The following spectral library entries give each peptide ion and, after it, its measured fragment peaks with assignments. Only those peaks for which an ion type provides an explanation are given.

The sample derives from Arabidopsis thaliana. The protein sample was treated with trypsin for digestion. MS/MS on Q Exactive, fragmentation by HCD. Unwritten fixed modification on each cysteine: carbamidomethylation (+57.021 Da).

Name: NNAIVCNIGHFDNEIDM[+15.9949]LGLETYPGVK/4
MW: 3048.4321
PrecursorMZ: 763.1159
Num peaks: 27
212.066 16 b2-NH3
213.160 10 int(IV)
229.093 59 b2
243.134 7 int(EI)
254.150 8 int(PGV)
263.069 19 int(DM[+15.9949])
283.103 15 b3-NH3
300.130 66 b3
376.154 9 int(IDM[+15.9949])
396.188 11 b4-NH3
400.255 73 y4
413.214 24 b4
453.752 9 y8^2+
512.284 8 b5
563.320 19 y5
664.367 47 y6
775.397 7 y7-H2O
791.347 7 b14-NH3^2+
793.409 71 y7
799.855 29 b14^2+
906.495 37 y8
913.905 28 b16^2+
945.505 10 y9-H2O
963.514 100 y9
987.430 18 b17^2+
1072.483 11 b19^2+
1076.604 22 y10
P(correct): 0.99

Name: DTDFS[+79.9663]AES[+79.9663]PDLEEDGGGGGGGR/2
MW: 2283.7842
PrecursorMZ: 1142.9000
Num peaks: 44
175.119 9 y1
217.082 7 b2
232.141 9 y2
289.162 12 y3
314.098 12 b3-H2O
332.108 22 b3
346.183 13 y4
403.205 14 y5
460.227 20 y6
479.177 9 b4
517.246 12 y7
548.198 14 b5-H3PO4
574.269 58 y8
619.236 36 b6-H3PO4
689.297 39 y9
748.280 30 b7-H3PO4
818.340 55 y10
846.255 8 b7
915.275 25 b8-H3PO4
928.358 12 y19-H3PO4^2+
929.367 13 y11-H2O
947.381 62 y11
977.355 7 y19^2+
985.877 8 y20-H3PO4^2+
1060.465 32 y12
1093.911 99 p-H3PO4^2+
1127.361 9 b10-H3PO4
1133.892 9 p-H2O^2+
1134.391 17 p-NH3^2+
1175.494 11 y13
1240.435 18 b11-H3PO4
1254.530 8 y14-H2O
1272.544 100 y14
1341.567 26 y15-H3PO4
1369.481 10 b12-H3PO4
1421.535 7 y15-H2O
1439.543 39 y15
1470.609 21 y16-H3PO4
1541.645 6 y17-H3PO4
1550.570 9 y16-H2O
1568.593 11 y16
1639.625 7 y17
1708.650 12 y18-H3PO4
1806.634 7 y18
P(correct): 0.99

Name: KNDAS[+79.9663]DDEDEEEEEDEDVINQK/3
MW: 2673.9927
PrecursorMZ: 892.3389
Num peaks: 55
241.082 21 int(EE-H2O)
243.109 7 int(NQ)
245.077 18 int(DE)
257.161 6 y2-H2O
258.145 14 y2-NH3
259.093 32 int(EE)
275.172 16 y2
356.109 10 int(EDE-H2O)
360.104 7 int(DDE)
370.124 8 int(EEE-H2O)
372.187 16 y3-NH3
374.120 9 int(EDE)
388.135 8 int(EEE)
389.214 100 y3
429.209 8 b4
486.680 8 b9-H3PO4^2+
502.298 60 y4
503.162 7 int(EDEE)
551.201 9 b10-H3PO4^2+
600.185 10 b10^2+
601.367 19 y5
615.723 16 b11-H3PO4^2+
664.712 11 b11^2+
680.245 13 b12-H3PO4^2+
711.229 6 b6
716.393 35 y6
728.286 6 b7-H3PO4
729.228 13 b12^2+
744.766 9 b13-H3PO4^2+
745.265 13 b13-H3PO4^2+ isotope
793.759 8 b13^2+
809.288 6 b14-H3PO4^2+
826.261 8 b7
845.436 23 y7
857.327 11 b8-H3PO4
955.305 15 b8
960.463 51 y8
972.354 13 b9-H3PO4
988.835 8 b17-H3PO4^2+
1037.824 22 b17^2+
1070.330 24 b9
1071.495 6 y9-H2O
1087.361 10 b18^2+
1089.505 47 y9
1101.397 17 b10-H3PO4
1199.373 32 b10
1200.543 6 y10-H2O
1218.549 27 y10
1230.439 17 b11-H3PO4
1328.417 26 b11
1347.589 15 y11
1359.483 12 b12-H3PO4
1457.458 16 b12
1488.526 6 b13-H3PO4
1586.505 8 b13
P(correct): 0.99